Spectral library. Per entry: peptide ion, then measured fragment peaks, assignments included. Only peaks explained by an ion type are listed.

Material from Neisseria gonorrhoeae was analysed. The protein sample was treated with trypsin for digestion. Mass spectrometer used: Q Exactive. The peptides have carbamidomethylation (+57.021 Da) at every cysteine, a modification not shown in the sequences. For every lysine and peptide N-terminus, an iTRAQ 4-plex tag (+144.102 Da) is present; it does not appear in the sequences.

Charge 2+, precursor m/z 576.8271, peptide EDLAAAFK
mass_to_charge = 145.109 relInt = 40.5 label = whole tag
mass_to_charge = 246.157 relInt = 13.2 label = a1
mass_to_charge = 274.152 relInt = 14.5 label = b1
mass_to_charge = 291.215 relInt = 100.0 label = y1
mass_to_charge = 389.179 relInt = 69.8 label = b2
mass_to_charge = 438.284 relInt = 39.5 label = y2
mass_to_charge = 502.263 relInt = 31.0 label = b3
mass_to_charge = 509.322 relInt = 28.3 label = y3
mass_to_charge = 573.298 relInt = 40.0 label = b4
mass_to_charge = 580.358 relInt = 30.2 label = y4
mass_to_charge = 644.332 relInt = 19.5 label = b5
mass_to_charge = 651.396 relInt = 27.0 label = y5
mass_to_charge = 715.374 relInt = 10.5 label = b6
mass_to_charge = 764.480 relInt = 14.5 label = y6
mass_to_charge = 879.506 relInt = 14.1 label = y7
mass_to_charge = 1152.650 relInt = 77.8 label = parent
Probability correct: 99%

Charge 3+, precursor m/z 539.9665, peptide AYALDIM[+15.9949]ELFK
mass_to_charge = 120.081 relInt = 5.7 label = Imm-F
mass_to_charge = 136.076 relInt = 4.5 label = Imm-Y
mass_to_charge = 145.109 relInt = 10.4 label = whole tag
mass_to_charge = 188.151 relInt = 7.4 label = a1
mass_to_charge = 216.146 relInt = 10.8 label = b1
mass_to_charge = 277.085 relInt = 3.9 label = int(M[+15.9949]E)
mass_to_charge = 291.215 relInt = 38.4 label = y1
mass_to_charge = 379.210 relInt = 10.4 label = b2
mass_to_charge = 422.252 relInt = 4.5 label = a3
mass_to_charge = 438.284 relInt = 48.3 label = y2
mass_to_charge = 450.247 relInt = 36.8 label = b3
mass_to_charge = 551.367 relInt = 15.8 label = y3
mass_to_charge = 563.330 relInt = 16.0 label = b4
mass_to_charge = 662.401 relInt = 10.6 label = y4-H2O
mass_to_charge = 678.357 relInt = 100.0 label = b5
mass_to_charge = 680.412 relInt = 11.6 label = y4
mass_to_charge = 791.438 relInt = 14.3 label = b6
Probability correct: 99%

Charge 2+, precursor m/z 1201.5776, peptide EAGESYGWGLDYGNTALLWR
mass_to_charge = 145.109 relInt = 14.1 label = whole tag
mass_to_charge = 175.119 relInt = 17.0 label = y1
mass_to_charge = 246.157 relInt = 18.5 label = a1
mass_to_charge = 274.151 relInt = 31.9 label = b1
mass_to_charge = 317.195 relInt = 9.0 label = a2
mass_to_charge = 345.188 relInt = 11.7 label = b2
mass_to_charge = 361.198 relInt = 10.5 label = y2
mass_to_charge = 402.210 relInt = 18.8 label = b3
mass_to_charge = 503.256 relInt = 14.1 label = a4
mass_to_charge = 531.252 relInt = 54.1 label = b4
mass_to_charge = 600.273 relInt = 26.3 label = b5-H2O
mass_to_charge = 618.284 relInt = 40.4 label = b5
mass_to_charge = 763.338 relInt = 19.6 label = b6-H2O
mass_to_charge = 781.343 relInt = 11.0 label = b6
mass_to_charge = 838.367 relInt = 43.5 label = b7
mass_to_charge = 930.514 relInt = 19.0 label = y8
mass_to_charge = 1081.474 relInt = 23.0 label = b9
mass_to_charge = 1093.575 relInt = 83.1 label = y9
mass_to_charge = 1208.601 relInt = 24.8 label = y10
mass_to_charge = 1309.587 relInt = 15.1 label = b11
mass_to_charge = 1321.695 relInt = 13.6 label = y11
mass_to_charge = 1378.709 relInt = 33.1 label = y12
mass_to_charge = 1621.823 relInt = 25.4 label = y14
mass_to_charge = 1622.816 relInt = 39.8 label = y14 M+1
mass_to_charge = 1784.876 relInt = 12.7 label = y15
mass_to_charge = 1871.894 relInt = 23.2 label = y16
mass_to_charge = 2129.005 relInt = 10.4 label = y19
mass_to_charge = 2402.159 relInt = 100.0 label = parent
Probability correct: 99%

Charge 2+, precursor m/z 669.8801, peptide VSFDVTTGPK
mass_to_charge = 145.109 relInt = 48.2 label = whole tag
mass_to_charge = 216.183 relInt = 16.7 label = a1
mass_to_charge = 244.179 relInt = 17.3 label = b1
mass_to_charge = 291.215 relInt = 39.1 label = y1
mass_to_charge = 331.213 relInt = 7.2 label = b2
mass_to_charge = 388.268 relInt = 50.6 label = y2
mass_to_charge = 445.290 relInt = 50.4 label = y3
mass_to_charge = 450.285 relInt = 8.9 label = a3
mass_to_charge = 546.338 relInt = 27.9 label = y4
mass_to_charge = 593.304 relInt = 66.7 label = b4
mass_to_charge = 647.385 relInt = 31.3 label = y5
mass_to_charge = 692.371 relInt = 14.8 label = b5
mass_to_charge = 746.456 relInt = 24.5 label = y6
mass_to_charge = 861.484 relInt = 17.9 label = y7
mass_to_charge = 1008.545 relInt = 10.5 label = y8
mass_to_charge = 1095.580 relInt = 35.1 label = y9
mass_to_charge = 1338.752 relInt = 100.0 label = parent
Probability correct: 99%

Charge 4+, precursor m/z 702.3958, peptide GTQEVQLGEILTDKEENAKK
mass_to_charge = 291.215 relInt = 14.0 label = y1
mass_to_charge = 300.155 relInt = 7.6 label = int(LGE)
mass_to_charge = 403.243 relInt = 7.2 label = a3
mass_to_charge = 431.237 relInt = 23.4 label = b3
mass_to_charge = 532.286 relInt = 10.4 label = a4
mass_to_charge = 560.280 relInt = 100.0 label = b4
mass_to_charge = 563.413 relInt = 8.4 label = y2
mass_to_charge = 631.355 relInt = 10.0 label = a5
mass_to_charge = 659.348 relInt = 62.3 label = b5
mass_to_charge = 747.929 relInt = 27.1 label = y9²⁺
mass_to_charge = 787.406 relInt = 55.2 label = b6
mass_to_charge = 877.536 relInt = 9.8 label = y5
mass_to_charge = 900.493 relInt = 12.7 label = b7
mass_to_charge = 957.512 relInt = 10.9 label = b8
mass_to_charge = 1006.574 relInt = 9.4 label = y6
mass_to_charge = 1086.555 relInt = 15.7 label = b9
mass_to_charge = 1278.772 relInt = 74.9 label = y7
mass_to_charge = 1393.808 relInt = 18.0 label = y8
mass_to_charge = 1494.847 relInt = 8.0 label = y9
mass_to_charge = 1589.918 relInt = 7.2 label = y10-H2O
mass_to_charge = 1607.934 relInt = 87.5 label = y10
mass_to_charge = 1721.016 relInt = 47.5 label = y11
mass_to_charge = 1850.058 relInt = 19.8 label = y12
mass_to_charge = 1889.071 relInt = 8.8 label = y13-H2O
mass_to_charge = 1907.082 relInt = 94.4 label = y13
mass_to_charge = 2020.167 relInt = 34.7 label = y14
mass_to_charge = 2131.209 relInt = 19.2 label = y15-NH3
mass_to_charge = 2806.561 relInt = 53.5 label = parent
Probability correct: 99%